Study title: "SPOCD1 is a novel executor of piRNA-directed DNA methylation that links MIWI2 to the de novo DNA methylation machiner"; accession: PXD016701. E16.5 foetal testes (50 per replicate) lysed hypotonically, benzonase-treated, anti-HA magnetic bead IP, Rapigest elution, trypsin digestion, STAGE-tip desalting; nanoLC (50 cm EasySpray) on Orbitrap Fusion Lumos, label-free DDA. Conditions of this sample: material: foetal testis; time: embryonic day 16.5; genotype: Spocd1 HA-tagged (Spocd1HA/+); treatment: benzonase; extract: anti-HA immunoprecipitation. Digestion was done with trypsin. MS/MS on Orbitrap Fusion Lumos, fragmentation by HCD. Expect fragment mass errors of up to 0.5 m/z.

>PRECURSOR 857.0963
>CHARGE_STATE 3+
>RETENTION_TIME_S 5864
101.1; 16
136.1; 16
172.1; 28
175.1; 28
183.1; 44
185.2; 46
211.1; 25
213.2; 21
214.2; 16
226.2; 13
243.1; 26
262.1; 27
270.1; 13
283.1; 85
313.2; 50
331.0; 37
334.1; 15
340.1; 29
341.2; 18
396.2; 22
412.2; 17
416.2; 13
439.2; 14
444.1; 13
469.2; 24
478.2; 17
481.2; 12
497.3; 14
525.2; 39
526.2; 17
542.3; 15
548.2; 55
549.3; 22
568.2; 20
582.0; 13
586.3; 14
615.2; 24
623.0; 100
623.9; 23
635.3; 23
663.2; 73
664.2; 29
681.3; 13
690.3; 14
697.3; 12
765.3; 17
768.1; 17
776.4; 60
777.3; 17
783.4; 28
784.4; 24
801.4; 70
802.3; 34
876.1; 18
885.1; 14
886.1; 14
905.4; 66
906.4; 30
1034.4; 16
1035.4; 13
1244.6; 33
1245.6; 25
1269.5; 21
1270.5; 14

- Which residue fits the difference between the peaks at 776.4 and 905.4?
  Gap 129.0: glutamate (E), residue mass 129.0.

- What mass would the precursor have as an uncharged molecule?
  Subtract 1.00728 from the m/z and multiply the result by 3: 2568.267 Da.

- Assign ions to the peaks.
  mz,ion
175.1,y1+
548.2,y5+
663.2,y6+
776.4,y7+
905.4,y8+
1034.4,y9+
1244.6,y11+
623.0,y11++
885.1,y16++
213.2,b2+
270.1,b3+
412.2,b5+
586.3,b7+
801.4,b9+
542.3,b12++
481.2,b6-H2O+
568.2,b7-H2O+
783.4,b9-H2O+
185.2,a2+
313.2,a4+
549.3,y5+ iso1
664.2,y6+ iso1
777.3,y7+ iso1
802.3,b9+ iso1
906.4,y8+ iso1
1035.4,y9+ iso1
1245.6,y11+ iso1

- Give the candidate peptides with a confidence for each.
  LVGAASSSQPGQIEPLEELDTNSAR, 99%

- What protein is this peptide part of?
  SPOC domain-containing protein 1 (Spocd1, B1ASB6), residues 341 to 365.